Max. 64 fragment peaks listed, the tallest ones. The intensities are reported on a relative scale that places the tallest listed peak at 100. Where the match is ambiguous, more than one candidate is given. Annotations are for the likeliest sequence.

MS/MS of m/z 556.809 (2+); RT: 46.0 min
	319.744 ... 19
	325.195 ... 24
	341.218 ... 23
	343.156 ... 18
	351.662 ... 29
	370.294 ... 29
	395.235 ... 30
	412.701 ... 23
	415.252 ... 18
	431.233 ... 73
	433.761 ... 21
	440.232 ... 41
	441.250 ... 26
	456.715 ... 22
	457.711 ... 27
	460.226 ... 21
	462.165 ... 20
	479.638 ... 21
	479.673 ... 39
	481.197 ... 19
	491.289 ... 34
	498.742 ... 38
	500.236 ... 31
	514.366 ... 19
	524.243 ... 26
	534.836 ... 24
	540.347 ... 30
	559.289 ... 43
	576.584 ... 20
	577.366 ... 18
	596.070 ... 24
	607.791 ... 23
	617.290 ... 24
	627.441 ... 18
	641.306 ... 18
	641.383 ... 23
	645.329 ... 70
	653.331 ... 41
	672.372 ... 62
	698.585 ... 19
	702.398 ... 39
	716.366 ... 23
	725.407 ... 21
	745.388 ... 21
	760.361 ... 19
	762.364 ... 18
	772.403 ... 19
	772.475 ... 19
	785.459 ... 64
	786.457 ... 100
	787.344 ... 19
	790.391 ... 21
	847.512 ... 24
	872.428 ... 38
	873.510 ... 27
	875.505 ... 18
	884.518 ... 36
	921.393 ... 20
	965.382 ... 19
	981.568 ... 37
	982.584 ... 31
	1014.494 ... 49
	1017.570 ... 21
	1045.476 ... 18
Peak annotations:
| m/z | ion |
|---|---|
| 431.233 | y4+ |
| 559.289 | y5+ |
| 672.372 | y6+ |
| 785.459 | y7+ |
| 884.518 | y8+ |
| 981.568 | y9+ |
| 491.289 | y9++ |
| 441.250 | b4+ |
First choice: MPVLLQGQAR, probability 99%
PTMs: none
Elemental formula: C48H85N15O13S
Observed mass: 1111.603 Da

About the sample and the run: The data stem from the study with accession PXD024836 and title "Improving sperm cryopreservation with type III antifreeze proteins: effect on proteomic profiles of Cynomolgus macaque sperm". The sample: organism: Macaca fascicularis; material: sperm. Digestion of the proteins employed trypsin. Mass spectrometer used: timsTOF Pro.